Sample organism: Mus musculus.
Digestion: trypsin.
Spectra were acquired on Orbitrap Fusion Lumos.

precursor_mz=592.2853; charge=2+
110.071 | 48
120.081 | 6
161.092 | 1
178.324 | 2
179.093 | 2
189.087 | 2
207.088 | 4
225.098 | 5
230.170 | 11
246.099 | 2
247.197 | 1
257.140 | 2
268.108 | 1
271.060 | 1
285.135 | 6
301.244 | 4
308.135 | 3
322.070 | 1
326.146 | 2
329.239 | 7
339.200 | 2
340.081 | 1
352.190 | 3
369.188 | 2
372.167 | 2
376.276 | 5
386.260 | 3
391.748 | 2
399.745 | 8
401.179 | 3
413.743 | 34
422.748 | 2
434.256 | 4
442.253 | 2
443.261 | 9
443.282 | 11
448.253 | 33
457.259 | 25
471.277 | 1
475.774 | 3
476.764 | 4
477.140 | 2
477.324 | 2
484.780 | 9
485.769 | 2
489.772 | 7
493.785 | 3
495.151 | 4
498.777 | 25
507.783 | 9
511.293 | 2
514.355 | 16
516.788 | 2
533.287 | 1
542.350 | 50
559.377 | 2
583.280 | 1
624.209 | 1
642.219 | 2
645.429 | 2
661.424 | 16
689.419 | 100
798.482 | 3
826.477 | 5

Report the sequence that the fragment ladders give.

The precursor ion at m/z 592.2853 carries charge 2+, so its neutral mass is 1182.556 Da.

From a start of water plus a proton (19.018), the y ions read from the C-terminal end:
y? 271.060: +252.042 = a stretch of undetermined residues
y? 495.151: +224.091 = a gap that may be H + S (this step gives no order)
y? 642.219: +147.068 = F
Final y -> MH+: 541.34 = a stretch of undetermined residues

b ions read from the N-terminal end; the starting point is a proton (1.007):
b1 329.239: +328.232 = V with the terminal +229.16
b2 386.260: +57.021 = G
b3 443.282: +57.022 = G
b4 542.350: +99.068 = V
b5 689.419: +147.069 = F
b6 826.477: +137.058 = H
Subtract the last b ion from the whole peptide (MH+, less water): 339.08 = a stretch of undetermined residues

Across the two ladders, b 826.477 to the complement of y 271.060: 87.03 = S

The steps fix (tmt)-VGGVFHS[gap 252.042], where a mass stands for residues that they leave open.

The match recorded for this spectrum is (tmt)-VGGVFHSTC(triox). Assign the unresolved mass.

TC(triox) accounts for the 252.042 gap (calc. 252.042).
Whole peptide: calculated 1182.554 Da, measured 1182.556.

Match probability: 0.85
Peak assignments: b5 689.42, b4 542.35, Imm-H 110.07, b6²⁺ 413.74, b7-H2O²⁺ 448.25, b7²⁺ 457.26, b8-H2O²⁺ 498.78, a4 514.36, a5 661.42, b3 443.28, intact tag 230.17, b8²⁺ 507.78, b1 329.24, Imm-F 120.08, internal FH 285.14, internal HS 225.10, b6 826.48, y4 495.15, a1 301.24, internal HS-H2O 207.09, b2 386.26, a6 798.48, internal HST-H2O 308.14, internal ST 189.09, internal HST 326.15, y4-H2O 477.14, y5 642.22, internal FH-CO 257.14, internal FHS 372.17, y5-H2O 624.21, internal ST-CO 161.09, y2 271.06, y3-H2O 340.08, p-H2O²⁺ 583.28